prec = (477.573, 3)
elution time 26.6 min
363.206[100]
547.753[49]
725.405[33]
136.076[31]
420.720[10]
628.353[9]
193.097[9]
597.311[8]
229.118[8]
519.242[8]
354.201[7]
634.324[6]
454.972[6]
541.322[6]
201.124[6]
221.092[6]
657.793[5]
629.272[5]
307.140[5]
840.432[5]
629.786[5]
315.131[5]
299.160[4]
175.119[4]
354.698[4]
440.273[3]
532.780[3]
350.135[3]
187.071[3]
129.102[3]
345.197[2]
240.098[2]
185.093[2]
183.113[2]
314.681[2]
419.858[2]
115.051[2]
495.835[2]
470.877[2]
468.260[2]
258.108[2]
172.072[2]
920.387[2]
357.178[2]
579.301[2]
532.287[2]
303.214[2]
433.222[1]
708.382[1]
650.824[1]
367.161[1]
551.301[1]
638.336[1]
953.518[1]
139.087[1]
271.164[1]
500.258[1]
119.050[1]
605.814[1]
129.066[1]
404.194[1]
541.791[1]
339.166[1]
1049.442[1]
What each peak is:
mz,ion
303.214,y2
440.273,y3
541.322,y4
271.164,y4²⁺
628.353,y5
314.681,y5²⁺
725.405,y6
363.206,y6²⁺
840.432,y7
420.720,y7²⁺
953.518,y8
605.814,y10²⁺
634.324,y11²⁺
221.092,b2
350.135,b3
129.102,y1-H2O
708.382,y6-NH3
354.201,y6-H2O²⁺
468.260,y8-H2O²⁺
532.287,y9-H2O²⁺
532.780,y9-NH3²⁺
193.097,a2
185.093,internal PS
187.071,internal GE
201.124,internal ID-CO
229.118,internal ID
240.098,internal EQ-H2O
258.108,internal EQ
315.131,internal GEQ
357.178,internal QID
579.301,internal PSTHR
136.076,immonium Y
Interpretation: YGEQIDPSTHRK (0.99)
Modified residues: none | Formula: C61H95N19O21 | Matched intensity: 67% | Source protein: Protein canopy homolog 2 (CNPY2, Q9Y2B0) | Taxon: Homo sapiens | Stretches of unproven order: R11-K12

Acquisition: The sample material stems from Homo sapiens. Fragmented using HCD.